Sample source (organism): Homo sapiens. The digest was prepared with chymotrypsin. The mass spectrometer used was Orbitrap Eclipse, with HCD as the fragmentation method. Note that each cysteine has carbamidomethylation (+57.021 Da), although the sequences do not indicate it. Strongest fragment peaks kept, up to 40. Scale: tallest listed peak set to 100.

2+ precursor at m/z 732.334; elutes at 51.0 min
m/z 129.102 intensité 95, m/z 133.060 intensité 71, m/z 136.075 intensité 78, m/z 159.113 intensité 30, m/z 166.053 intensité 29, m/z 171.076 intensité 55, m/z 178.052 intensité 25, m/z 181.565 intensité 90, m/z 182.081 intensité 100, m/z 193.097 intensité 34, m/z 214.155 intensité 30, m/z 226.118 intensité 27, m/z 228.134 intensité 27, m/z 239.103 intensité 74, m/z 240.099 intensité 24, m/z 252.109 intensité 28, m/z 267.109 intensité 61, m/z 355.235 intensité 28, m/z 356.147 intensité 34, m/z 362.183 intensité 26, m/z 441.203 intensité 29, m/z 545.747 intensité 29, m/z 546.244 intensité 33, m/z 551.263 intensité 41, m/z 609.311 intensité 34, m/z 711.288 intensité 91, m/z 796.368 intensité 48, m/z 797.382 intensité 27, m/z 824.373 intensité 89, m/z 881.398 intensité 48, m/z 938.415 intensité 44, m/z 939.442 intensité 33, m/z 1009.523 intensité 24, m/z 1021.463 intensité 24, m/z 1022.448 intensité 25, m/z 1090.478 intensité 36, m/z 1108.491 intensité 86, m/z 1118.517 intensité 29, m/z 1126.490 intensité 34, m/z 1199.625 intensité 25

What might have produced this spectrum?
HELGNCLGGTSVGY 99%

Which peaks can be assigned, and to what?
* 182.081 = y1
* 239.103 = y2
* 267.109 = b2
* 551.263 = b5
* 711.288 = b6
* 824.373 = b7
* 881.398 = b8
* 441.203 = b8++
* 938.415 = b9
* 1126.490 = b11
* 362.183 = b3-H2O
* 1021.463 = b10-H2O
* 1022.448 = b10-NH3
* 1108.491 = b11-H2O
* 228.134 = int LGG
* 136.075 = imm(Y)

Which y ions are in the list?
y1 and y2.

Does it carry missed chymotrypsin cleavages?
2 left uncut: after L3 and L7.

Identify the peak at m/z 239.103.
The m/z 239.103 peak is y2, meaning the last 2 residues (GY), charge 1+.

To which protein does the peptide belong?
Transmembrane protein 168 (TMEM168, Q9H0V1), residues 401 to 414.